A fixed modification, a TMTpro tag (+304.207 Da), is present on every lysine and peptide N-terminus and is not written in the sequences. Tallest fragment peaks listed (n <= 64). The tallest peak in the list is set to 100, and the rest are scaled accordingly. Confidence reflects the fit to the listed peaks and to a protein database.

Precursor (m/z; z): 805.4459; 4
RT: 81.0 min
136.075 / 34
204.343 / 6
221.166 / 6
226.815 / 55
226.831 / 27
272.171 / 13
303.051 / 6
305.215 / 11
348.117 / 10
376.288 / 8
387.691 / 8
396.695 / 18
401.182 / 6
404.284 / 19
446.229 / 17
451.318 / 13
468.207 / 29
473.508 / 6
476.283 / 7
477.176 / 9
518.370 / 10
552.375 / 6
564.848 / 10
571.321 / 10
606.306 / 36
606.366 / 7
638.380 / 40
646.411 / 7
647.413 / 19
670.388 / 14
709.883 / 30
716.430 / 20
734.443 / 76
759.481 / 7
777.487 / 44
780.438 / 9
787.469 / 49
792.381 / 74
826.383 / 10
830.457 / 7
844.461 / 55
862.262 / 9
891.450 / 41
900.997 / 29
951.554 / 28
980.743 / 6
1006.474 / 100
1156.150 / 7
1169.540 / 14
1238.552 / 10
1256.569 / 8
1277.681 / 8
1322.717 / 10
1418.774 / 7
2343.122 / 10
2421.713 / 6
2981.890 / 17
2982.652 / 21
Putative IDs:
  VYEKFPGEELPPSADPALVAVEPR, very likely, 90%
Precursor error: +0.8 ppm; Protein match: Uncharacterized protein (Bd0937, Q6MPC1); Residues: 173-196; Measured neutral mass: 3217.754 Da
What each peak is: 136.08 is imm Y; 272.17 is y2; 305.22 is whole tag; 376.29 is a1; 404.28 is b1; 468.21 is PPSAD internal; 476.28 is y9^2; 564.85 is b4^2; 571.32 is y5; 638.38 is b5^2; 670.39 is y6; 709.88 is y14^2; 844.46 is b9^2; 901.00 is b10^2; 951.55 is y9; 1418.77 is y14

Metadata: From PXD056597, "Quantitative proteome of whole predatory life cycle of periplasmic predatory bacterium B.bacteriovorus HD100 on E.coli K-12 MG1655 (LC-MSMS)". The analysed material came from Bdellovibrio bacteriovorus HD100. Conditions of this sample: strain: HD100 and K-12 MG1655; material: cell pellet; genotype: wild type; medium: Ca/HEPES buffer. Cleaved with trypsin. Data acquired on Orbitrap Fusion Lumos.